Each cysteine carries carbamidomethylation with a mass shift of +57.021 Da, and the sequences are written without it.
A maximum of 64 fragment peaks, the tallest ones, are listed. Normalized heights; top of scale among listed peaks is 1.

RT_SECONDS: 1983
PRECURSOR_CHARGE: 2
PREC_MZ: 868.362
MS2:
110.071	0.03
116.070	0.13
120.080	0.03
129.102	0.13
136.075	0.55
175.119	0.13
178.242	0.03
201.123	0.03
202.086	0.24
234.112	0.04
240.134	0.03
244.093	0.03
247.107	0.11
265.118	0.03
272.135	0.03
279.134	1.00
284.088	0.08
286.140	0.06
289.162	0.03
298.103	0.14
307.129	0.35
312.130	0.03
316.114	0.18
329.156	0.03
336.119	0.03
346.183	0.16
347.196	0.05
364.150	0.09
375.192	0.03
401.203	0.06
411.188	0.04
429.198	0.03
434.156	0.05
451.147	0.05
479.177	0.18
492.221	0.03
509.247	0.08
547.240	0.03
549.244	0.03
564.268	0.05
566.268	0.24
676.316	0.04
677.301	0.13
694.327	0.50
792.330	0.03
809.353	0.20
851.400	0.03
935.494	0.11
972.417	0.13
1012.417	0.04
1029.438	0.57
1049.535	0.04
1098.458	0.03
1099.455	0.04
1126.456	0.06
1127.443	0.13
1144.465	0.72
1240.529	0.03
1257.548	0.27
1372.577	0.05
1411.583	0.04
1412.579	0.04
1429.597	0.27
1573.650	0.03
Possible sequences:
#1 YE[+14.0157]GDLDGYDQGYGNR: 0.90
Elemental formula: C74H102N20O29
Matched intensity: 81%
Backbone bonds with an ion: 13 of 14
Neutral mass: 1734.709 Da
Identified fragments: 279.134 a2, 1144.465 y10, 1029.438 y9, 136.075 imm Y, 694.327 y6, 307.129 b2, 1257.548 y11, 1429.597 y13, 566.268 y5, 809.353 y7, 316.114 internal E[+14.0157]GD, 479.177 b4, 346.183 y3, 298.103 internal E[+14.0157]GD-H2O, 677.301 y6-NH3, 972.417 y8, 1127.443 y10-NH3, 175.119 y1, 364.150 b3, 509.247 y4, 286.140 internal GDL, 1126.456 y10-H2O, 1372.577 y12, 451.147 internal DGYD, 1012.417 y9-NH3, 1412.579 y13-NH3, 1411.583 y13-H2O, 429.198 internal E[+14.0157]GDL, 336.119 internal DGY, 329.156 y3-NH3, 289.162 y2, 492.221 y4-NH3, 272.135 y2-NH3, 549.244 y5-NH3, 1240.529 y11-NH3, 792.330 y7-NH3, 244.093 internal DQ

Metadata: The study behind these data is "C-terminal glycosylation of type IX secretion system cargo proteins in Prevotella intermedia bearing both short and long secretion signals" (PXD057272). Sample species: Prevotella intermedia ATCC 25611 = DSM 20706. Conditions of this sample: strain: ATCC 25611; medium: brain-heart infusion and tryptic soy broth with hemin, vitamin K and cysteine; time: 24 h growth. Digestion protease: trypsin. Run on Orbitrap Fusion Lumos.